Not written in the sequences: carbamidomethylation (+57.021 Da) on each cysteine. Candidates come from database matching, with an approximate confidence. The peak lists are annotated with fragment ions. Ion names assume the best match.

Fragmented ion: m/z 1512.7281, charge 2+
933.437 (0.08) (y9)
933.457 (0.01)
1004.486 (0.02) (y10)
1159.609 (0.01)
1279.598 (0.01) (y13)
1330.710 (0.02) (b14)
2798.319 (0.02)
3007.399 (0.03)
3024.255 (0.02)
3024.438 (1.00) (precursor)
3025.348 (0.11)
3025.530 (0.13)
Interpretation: INPVATAYSTAGAIGGWDSSTAPNGSWSASK
Confidence in the match: 0.60
Not ruled out: -
Measured neutral mass: 3023.442 Da

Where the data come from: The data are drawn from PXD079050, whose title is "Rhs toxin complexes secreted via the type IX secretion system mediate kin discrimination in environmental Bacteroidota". Sample source (organism): Chryseobacterium nematophagum. The sample was digested using trypsin. The instrument was timsTOF HT.